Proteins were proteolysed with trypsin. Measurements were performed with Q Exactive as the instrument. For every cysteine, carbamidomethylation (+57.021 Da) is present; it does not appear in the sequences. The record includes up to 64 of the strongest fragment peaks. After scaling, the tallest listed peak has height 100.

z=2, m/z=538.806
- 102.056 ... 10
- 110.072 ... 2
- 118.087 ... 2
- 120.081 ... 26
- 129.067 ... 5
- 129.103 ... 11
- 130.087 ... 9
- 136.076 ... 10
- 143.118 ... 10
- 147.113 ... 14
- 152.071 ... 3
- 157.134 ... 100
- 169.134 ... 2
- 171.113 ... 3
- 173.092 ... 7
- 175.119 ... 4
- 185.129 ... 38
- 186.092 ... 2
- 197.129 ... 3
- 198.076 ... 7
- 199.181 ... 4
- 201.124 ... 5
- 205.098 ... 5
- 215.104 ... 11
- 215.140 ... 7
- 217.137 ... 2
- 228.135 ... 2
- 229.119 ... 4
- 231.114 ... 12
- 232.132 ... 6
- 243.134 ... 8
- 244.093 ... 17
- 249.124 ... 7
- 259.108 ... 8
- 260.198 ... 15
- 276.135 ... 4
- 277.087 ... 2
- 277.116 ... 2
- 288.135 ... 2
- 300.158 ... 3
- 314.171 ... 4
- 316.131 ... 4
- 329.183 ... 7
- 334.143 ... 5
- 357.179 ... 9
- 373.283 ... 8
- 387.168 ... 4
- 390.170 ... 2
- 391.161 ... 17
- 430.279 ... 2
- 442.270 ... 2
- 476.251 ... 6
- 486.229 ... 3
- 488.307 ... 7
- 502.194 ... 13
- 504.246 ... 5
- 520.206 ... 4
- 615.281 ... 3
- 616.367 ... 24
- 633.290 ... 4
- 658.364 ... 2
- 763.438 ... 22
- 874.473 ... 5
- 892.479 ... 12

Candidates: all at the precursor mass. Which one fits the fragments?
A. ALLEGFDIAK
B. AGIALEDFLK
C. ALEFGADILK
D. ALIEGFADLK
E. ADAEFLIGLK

It is C, ALEFGADILK. Compare the matched b and y ions: 3 for A, 3 for B, 9 for C, 4 for D and 2 for E.

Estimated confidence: 0.99
Fragment matches: a2 157.134, b2 185.129, immonium F 120.081, y6 616.367, y7 763.438, int(FGAD) 391.161, int(GAD) 244.093, y2 260.198, y1 147.113, y8 892.479, y1-H2O 129.103, immonium E 102.056, int(GADI) 357.179, y1-NH3 130.087, y3 373.283, int(LE) 243.134, y4 488.307, int(LE-CO) 215.140, int(FG) 205.098, int(GA) 129.067, int(DI-CO) 201.124, y8-H2O 874.473, int(EFG) 334.143, int(EFG-H2O) 316.131, int(DI) 229.119, b3 314.171, int(FGA) 276.135, int(ADI) 300.158